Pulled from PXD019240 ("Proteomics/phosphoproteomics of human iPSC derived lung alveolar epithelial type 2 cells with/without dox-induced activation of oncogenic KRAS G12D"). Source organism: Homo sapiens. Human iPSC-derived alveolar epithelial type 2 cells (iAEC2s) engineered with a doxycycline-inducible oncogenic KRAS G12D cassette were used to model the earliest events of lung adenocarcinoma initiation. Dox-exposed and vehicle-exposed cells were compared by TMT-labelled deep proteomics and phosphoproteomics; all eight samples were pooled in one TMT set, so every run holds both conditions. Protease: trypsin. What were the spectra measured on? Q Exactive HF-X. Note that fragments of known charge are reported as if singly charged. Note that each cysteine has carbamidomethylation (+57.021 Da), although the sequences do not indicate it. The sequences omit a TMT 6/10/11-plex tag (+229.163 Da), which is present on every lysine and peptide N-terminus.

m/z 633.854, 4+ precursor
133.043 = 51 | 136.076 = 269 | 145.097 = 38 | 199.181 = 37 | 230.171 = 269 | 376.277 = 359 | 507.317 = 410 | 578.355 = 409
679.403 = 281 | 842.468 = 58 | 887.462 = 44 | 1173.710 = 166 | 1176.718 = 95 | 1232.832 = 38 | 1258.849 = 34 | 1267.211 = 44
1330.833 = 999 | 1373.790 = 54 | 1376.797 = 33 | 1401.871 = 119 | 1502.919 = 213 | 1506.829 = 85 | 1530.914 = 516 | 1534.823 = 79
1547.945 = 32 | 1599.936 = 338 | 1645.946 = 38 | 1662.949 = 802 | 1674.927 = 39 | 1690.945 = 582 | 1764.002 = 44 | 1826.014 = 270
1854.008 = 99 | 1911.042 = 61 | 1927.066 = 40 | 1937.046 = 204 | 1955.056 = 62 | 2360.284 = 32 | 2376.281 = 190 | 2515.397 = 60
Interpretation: EKAKADAECYTAMK - 99%
Molecular formula: C99[13C]16H190N22[15N]4O32S2
Explained intensity: 79%
Bond coverage: 8 of 13
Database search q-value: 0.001
Protein match: Erlin-2 (ERLIN2, O94905)
Residues: 254-267
Taxon: Homo sapiens
Precursor neutral mass: 2531.387 Da
Order not shown by the fragments: E1-D6
Peak labels: 376.277: y1+ | 507.317: y2+ | 578.355: y3+ | 679.403: y4+ | 842.468: y5+ | 1330.833: b6+ | 1401.871: b7+ | 1530.914: b8+ | 1690.945: b9+ | 1854.008: b10+ | 1955.056: b11+ | 1937.046: b11-H2O+ | 1502.919: a8+ | 1662.949: a9+ | 1826.014: a10+ | 1927.066: a11+ | 133.043: Imm-C(cam) | 136.076: Imm-Y | 230.171: cleaved tag